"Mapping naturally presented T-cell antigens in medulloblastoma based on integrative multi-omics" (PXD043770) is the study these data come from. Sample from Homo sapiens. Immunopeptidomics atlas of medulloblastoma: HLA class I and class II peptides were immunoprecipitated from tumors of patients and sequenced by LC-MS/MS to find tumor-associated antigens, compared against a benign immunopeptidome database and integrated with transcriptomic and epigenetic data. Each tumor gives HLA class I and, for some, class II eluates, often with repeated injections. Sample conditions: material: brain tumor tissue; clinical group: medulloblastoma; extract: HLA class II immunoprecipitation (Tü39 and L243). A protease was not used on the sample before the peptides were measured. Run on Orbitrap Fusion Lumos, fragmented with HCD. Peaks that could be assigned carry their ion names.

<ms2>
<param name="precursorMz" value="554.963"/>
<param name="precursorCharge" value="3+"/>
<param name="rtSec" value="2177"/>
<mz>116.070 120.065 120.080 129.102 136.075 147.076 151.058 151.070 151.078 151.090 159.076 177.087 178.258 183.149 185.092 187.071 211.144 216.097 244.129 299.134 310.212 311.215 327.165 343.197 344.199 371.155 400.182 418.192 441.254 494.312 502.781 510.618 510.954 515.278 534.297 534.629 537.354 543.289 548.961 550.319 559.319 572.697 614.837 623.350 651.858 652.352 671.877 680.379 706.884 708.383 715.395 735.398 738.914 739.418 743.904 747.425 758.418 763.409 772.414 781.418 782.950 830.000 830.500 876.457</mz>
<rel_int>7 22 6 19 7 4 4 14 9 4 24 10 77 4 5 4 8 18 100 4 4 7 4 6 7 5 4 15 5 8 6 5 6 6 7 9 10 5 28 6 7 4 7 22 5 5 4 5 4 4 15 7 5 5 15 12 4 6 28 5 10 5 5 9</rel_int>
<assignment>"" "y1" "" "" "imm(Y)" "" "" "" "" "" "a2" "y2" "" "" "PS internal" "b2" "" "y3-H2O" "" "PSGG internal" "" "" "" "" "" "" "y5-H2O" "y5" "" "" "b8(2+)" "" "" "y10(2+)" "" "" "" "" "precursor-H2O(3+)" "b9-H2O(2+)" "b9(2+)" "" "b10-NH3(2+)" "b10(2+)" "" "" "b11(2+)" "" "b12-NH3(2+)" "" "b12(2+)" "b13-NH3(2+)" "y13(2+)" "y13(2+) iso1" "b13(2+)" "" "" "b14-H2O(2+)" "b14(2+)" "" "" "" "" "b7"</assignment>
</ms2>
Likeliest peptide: DAKRYIEKIQPSGGT, 0.99
Explained intensity: 42%
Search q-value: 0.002
Source protein: Inter-alpha-trypsin inhibitor heavy chain H2 (ITIH2, P19823)
Species: Homo sapiens
Neutral mass: 1661.867 Da